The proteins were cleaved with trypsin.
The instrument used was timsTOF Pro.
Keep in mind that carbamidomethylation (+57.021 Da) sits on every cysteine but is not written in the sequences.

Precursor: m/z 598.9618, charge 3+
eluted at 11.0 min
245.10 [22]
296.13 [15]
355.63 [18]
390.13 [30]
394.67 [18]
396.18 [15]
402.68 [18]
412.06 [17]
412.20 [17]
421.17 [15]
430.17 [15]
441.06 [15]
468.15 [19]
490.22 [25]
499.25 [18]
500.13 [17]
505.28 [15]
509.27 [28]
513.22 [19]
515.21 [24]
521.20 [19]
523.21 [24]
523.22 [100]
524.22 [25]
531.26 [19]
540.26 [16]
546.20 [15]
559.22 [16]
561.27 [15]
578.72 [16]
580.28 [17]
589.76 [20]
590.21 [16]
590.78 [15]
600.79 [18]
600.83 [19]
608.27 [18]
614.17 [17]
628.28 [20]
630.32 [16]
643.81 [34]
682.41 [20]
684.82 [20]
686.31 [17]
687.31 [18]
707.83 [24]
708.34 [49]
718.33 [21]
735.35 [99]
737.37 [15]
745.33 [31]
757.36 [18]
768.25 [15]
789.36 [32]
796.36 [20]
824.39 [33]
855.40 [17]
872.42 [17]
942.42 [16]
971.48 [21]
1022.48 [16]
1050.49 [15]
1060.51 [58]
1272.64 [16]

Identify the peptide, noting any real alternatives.
HGAGAEISTVHPEQYAK
Conf.: 0.99

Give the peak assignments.
internal-EQY at 421.17, y4 at 509.27, b6 at 523.22, y10++ at 580.28, b13++ at 643.81, b14++ at 707.83, y6-NH3 at 718.33, y6 at 735.35, b15++ at 789.36, b9 at 824.39, y7-NH3 at 855.40, y7 at 872.42, y8 at 971.48, b11 at 1060.51, y11 at 1272.64